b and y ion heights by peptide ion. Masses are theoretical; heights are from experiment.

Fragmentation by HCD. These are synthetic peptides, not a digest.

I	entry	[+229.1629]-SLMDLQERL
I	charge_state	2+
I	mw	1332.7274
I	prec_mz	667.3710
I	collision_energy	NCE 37
ProductMz | norm. int. | ion
:-: | :-: | :-:
132.10 | 2 | y1
288.20 | 20 | y2
317.20 | 20 | b1
417.25 | 3 | y3
430.29 | 17 | b2
545.30 | 23 | y4
561.33 | 12 | b3
601.82 | 14 | b8^2+
658.39 | 63 | y5
676.35 | 100 | b4
773.42 | 4 | y6
789.44 | 20 | b5
904.46 | 8 | y7
917.50 | 12 | b6
1017.54 | 6 | y8
1046.54 | 8 | b7
//

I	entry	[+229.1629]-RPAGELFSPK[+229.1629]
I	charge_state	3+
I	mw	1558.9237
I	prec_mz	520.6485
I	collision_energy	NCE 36
ProductMz | norm. int. | ion
:-: | :-: | :-:
193.64 | 3 | b1^2+
237.17 | 51 | y2^2+
277.68 | 1 | b3^2+
280.68 | 10 | y3^2+
306.19 | 5 | b4^2+
370.72 | 67 | b5^2+
376.28 | 44 | y1
386.27 | 8 | b1
427.26 | 30 | b6^2+
473.33 | 100 | y2
500.79 | 38 | b7^2+
544.31 | 30 | b8^2+
560.36 | 43 | y3
592.83 | 3 | b9^2+
611.38 | 2 | b4
707.43 | 19 | y4
740.43 | 17 | b5
820.51 | 8 | y5
853.51 | 14 | b6
1000.58 | 7 | b7
1087.61 | 9 | b8
1174.67 | 2 | y9
//

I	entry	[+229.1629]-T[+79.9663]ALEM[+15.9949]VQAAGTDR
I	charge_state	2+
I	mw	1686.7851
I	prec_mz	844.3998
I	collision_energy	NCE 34
ProductMz | norm. int. | ion
:-: | :-: | :-:
175.12 | 100 | y1
290.15 | 11 | y2
391.19 | 5 | y3
411.18 | 51 | b1
448.22 | 19 | y4
482.22 | 15 | b2
519.25 | 21 | y5
590.29 | 26 | y6
595.31 | 23 | b3
718.35 | 23 | y7
724.35 | 22 | b4
817.42 | 32 | y8
871.38 | 4 | b5
964.45 | 11 | y9
970.45 | 5 | b6
1093.49 | 7 | y10
1206.58 | 5 | y11
1277.62 | 10 | y12
//

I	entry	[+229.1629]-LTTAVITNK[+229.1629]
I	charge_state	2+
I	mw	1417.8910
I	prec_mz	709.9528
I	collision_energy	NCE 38
ProductMz | norm. int. | ion
:-: | :-: | :-:
343.25 | 89 | b1
376.28 | 47 | y1
444.30 | 46 | b2
490.32 | 45 | y2
545.35 | 45 | b3
591.37 | 82 | y3
616.39 | 89 | b4
704.45 | 66 | y4
715.46 | 100 | b5
803.52 | 30 | y5
828.54 | 46 | b6
874.56 | 21 | y6
929.59 | 13 | b7
975.60 | 20 | y7
1043.63 | 6 | b8
1076.65 | 31 | y8
//

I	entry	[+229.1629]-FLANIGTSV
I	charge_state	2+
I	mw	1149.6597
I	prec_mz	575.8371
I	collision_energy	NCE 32
ProductMz | norm. int. | ion
:-: | :-: | :-:
118.09 | 5 | y1
205.12 | 36 | y2
306.17 | 4 | y3
377.24 | 6 | b1
476.27 | 1 | y5
490.32 | 12 | b2
561.36 | 19 | b3
675.40 | 100 | b4
788.49 | 30 | b5
845.51 | 32 | b6
946.56 | 14 | b7
1033.59 | 1 | b8
//

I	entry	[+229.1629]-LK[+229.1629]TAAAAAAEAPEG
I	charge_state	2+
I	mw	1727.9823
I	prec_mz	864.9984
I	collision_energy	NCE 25
ProductMz | norm. int. | ion
:-: | :-: | :-:
205.08 | 2 | y2
302.13 | 83 | y3
373.17 | 17 | y4
502.21 | 1 | y5
543.36 | 9 | b7^2+
573.25 | 1 | y6
578.88 | 18 | b8^2+
614.39 | 22 | b9^2+
678.92 | 66 | b10^2+
714.43 | 100 | b11^2+
762.96 | 1 | b12^2+
827.48 | 6 | b13^2+
872.60 | 1 | b4
943.63 | 2 | b5
1014.67 | 3 | b6
1085.71 | 3 | b7
1156.75 | 4 | b8
1227.78 | 4 | b9
1356.83 | 8 | b10
1427.86 | 18 | b11
//

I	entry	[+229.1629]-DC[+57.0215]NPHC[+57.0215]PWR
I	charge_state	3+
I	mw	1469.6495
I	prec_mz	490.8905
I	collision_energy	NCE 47
ProductMz | norm. int. | ion
:-: | :-: | :-:
175.12 | 59 | y1
229.63 | 1 | y3^2+
345.20 | 53 | b1
361.20 | 8 | y2
378.17 | 5 | y5^2+
426.70 | 2 | y6^2+
427.19 | 2 | b5^2+
458.25 | 44 | y3
505.23 | 51 | b2
618.28 | 45 | y4
619.27 | 100 | b3
716.32 | 3 | b4
755.34 | 11 | y5
852.39 | 5 | y6
853.38 | 2 | b5
//

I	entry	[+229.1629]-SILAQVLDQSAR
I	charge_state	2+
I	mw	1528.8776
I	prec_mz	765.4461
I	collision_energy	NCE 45
ProductMz | norm. int. | ion
:-: | :-: | :-:
175.12 | 61 | y1
246.16 | 11 | y2
317.20 | 99 | b1
333.19 | 9 | y3
430.29 | 61 | b2
461.25 | 100 | y4
543.37 | 57 | b3
576.27 | 7 | y5
614.41 | 43 | b4
689.36 | 5 | y6
742.47 | 49 | b5
788.43 | 7 | y7
841.53 | 12 | b6
916.48 | 4 | y8
987.52 | 8 | y9
1069.65 | 2 | b8
1100.61 | 7 | y10
1213.69 | 2 | y11
//

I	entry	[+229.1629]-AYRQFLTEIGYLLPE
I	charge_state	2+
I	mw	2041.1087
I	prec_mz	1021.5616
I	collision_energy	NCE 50
ProductMz | norm. int. | ion
:-: | :-: | :-:
148.06 | 6 | y1
245.11 | 100 | y2
301.21 | 45 | b1
358.20 | 1 | y3
464.27 | 25 | b2
555.32 | 16 | b7^2+
619.84 | 30 | b8^2+
620.37 | 30 | b3
676.38 | 2 | b9^2+
704.89 | 1 | b10^2+
748.43 | 5 | b4
895.50 | 5 | b5
1008.58 | 2 | b6
1109.63 | 3 | b7
1238.67 | 8 | b8
//

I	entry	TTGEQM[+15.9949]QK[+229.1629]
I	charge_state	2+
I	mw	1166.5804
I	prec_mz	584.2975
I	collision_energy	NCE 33
ProductMz | norm. int. | ion
:-: | :-: | :-:
203.10 | 28 | b2
260.12 | 4 | b3
376.28 | 91 | y1
389.17 | 15 | b4
390.22 | 41 | y4^2+
483.25 | 26 | y6^2+
504.33 | 100 | y2
517.23 | 11 | b5
533.77 | 22 | y7^2+
651.37 | 74 | y3
664.26 | 4 | b6
779.43 | 37 | y4
792.32 | 3 | b7
908.47 | 6 | y5
965.49 | 27 | y6
//

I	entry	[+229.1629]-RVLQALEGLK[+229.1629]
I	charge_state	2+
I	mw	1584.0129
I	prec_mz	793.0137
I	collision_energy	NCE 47
ProductMz | norm. int. | ion
:-: | :-: | :-:
376.28 | 100 | y1
386.27 | 76 | b1
485.34 | 20 | b2
489.36 | 19 | y2
546.38 | 38 | y3
598.42 | 34 | b3
675.42 | 15 | y4
726.48 | 18 | b4
788.51 | 15 | y5
797.52 | 10 | b5
859.55 | 12 | y6
910.60 | 7 | b6
1039.65 | 16 | b7
//